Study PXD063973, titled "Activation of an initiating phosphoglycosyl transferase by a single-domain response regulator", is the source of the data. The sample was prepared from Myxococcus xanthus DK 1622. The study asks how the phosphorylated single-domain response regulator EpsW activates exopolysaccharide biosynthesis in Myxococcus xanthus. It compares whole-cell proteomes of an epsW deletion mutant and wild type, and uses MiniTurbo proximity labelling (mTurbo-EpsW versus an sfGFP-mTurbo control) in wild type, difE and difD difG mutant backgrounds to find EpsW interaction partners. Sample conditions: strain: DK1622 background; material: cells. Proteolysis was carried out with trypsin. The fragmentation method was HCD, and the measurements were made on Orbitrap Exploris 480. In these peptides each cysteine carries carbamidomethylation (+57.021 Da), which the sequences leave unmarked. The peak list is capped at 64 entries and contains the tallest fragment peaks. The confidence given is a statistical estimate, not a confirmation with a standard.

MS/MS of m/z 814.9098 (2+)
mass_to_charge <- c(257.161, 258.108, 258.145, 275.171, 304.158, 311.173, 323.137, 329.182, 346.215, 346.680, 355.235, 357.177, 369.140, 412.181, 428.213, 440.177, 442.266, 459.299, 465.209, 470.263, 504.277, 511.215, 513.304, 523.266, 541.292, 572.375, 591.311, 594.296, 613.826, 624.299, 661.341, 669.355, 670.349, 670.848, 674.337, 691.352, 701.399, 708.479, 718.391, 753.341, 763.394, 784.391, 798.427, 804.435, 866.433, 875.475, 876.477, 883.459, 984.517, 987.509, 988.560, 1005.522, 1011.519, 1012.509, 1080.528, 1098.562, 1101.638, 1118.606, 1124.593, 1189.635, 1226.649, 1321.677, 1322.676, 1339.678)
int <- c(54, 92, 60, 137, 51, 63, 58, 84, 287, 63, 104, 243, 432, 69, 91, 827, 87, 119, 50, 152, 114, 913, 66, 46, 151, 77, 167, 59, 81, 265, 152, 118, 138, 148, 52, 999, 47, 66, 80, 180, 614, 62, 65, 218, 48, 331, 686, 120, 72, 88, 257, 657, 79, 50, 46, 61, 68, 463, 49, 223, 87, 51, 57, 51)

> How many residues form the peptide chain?
16 residues.

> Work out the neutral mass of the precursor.
M = (m/z − 1.00728) × 2 = 1627.805 Da.

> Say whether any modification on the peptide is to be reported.
Yes, the peptide is modified: cyclisation to pyroglutamate on the N-terminus.

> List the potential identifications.
#1 (pyro)-QAADAALELATSSLER (0.99)

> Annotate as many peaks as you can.
  511.215 b(6)
  440.177 b(5)
  876.477 y(8)
  1005.522 y(9)
  763.394 y(7)
  1118.606 y(10)
  369.140 b(4)
  624.299 b(7)
  1189.635 y(11)
  753.341 b(8)
  591.311 y(5)
  504.277 y(4)
  258.108 internal AAD
  987.509 y(9)-H2O
  412.181 a(5)
  304.158 y(2)
  866.433 b(9)

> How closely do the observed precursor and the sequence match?
The computed m/z is 814.9099; the error is therefore -0.2 ppm.